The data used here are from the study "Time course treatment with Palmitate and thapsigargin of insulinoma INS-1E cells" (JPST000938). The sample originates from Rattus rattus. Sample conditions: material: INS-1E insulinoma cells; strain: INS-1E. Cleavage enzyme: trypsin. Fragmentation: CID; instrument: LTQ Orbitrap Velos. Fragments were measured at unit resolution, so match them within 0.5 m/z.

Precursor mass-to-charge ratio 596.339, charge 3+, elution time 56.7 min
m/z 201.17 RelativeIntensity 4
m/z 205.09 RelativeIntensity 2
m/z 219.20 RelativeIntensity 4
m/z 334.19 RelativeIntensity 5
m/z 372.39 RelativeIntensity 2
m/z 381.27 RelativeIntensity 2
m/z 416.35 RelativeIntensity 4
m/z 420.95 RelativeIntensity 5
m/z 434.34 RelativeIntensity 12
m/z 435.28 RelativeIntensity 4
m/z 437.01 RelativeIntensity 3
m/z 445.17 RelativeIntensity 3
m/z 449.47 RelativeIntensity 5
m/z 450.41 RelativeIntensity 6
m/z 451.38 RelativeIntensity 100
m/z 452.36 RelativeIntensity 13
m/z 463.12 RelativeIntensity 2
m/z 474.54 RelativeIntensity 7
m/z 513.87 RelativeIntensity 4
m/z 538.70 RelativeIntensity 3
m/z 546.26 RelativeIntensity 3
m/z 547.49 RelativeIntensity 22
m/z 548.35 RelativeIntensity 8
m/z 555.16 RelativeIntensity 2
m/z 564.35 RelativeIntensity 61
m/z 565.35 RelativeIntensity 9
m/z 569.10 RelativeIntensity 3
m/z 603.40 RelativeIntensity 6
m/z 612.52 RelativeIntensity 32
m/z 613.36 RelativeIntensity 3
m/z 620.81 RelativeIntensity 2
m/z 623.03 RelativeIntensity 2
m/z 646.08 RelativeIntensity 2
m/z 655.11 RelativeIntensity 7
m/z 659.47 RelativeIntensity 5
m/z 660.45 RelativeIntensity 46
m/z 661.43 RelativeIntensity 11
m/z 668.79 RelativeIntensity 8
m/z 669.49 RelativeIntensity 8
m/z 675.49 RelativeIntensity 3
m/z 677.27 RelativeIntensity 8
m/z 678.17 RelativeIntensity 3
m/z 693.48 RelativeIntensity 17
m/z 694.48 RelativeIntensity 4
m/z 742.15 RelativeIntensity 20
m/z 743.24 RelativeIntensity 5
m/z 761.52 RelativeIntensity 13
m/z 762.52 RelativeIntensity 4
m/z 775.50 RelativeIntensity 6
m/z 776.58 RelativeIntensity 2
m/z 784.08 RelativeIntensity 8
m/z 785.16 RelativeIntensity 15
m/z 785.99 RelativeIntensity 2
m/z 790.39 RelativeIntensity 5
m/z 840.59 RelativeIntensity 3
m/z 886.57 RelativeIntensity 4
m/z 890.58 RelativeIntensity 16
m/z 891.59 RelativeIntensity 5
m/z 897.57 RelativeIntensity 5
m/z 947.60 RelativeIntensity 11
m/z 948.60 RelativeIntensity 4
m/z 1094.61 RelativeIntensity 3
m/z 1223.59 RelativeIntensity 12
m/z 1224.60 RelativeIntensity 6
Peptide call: [iTRAQ8plex]-ELITEGM[Oxidation]EIK[iTRAQ8plex]
Probability correct: 0.99
Modifications: an iTRAQ 8-plex tag on the N-terminus, oxidation on M7 and an iTRAQ 8-plex tag on K10; Calculated monoisotopic mass: 1786.0008 Da; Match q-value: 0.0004; Protein match: Serine/threonine-protein kinase 3 (Stk3, O54748); Precursor neutral mass: 1785.995 Da
Fragment matches: {"434.34": "b1", "435.28": "b1 isotope", "449.47": "y5 2+", "451.38": "y1", "452.36": "y1 isotope", "513.87": "y6 2+", "547.49": "b2 or y2-NH3", "564.35": "y2 or y7 2+", "612.52": "b8 2+", "620.81": "y8 2+", "660.45": "b3", "661.43": "b3 isotope", "675.49": "y3-H2O", "677.27": "y9 2+", "693.48": "y3", "694.48": "y3 isotope", "761.52": "b4", "762.52": "b4 isotope", "840.59": "y4", "890.58": "b5", "891.59": "b5 isotope", "897.57": "y5", "947.60": "b6", "948.60": "b6 isotope", "1094.61": "b7", "1223.59": "b8", "1224.60": "b8 isotope"}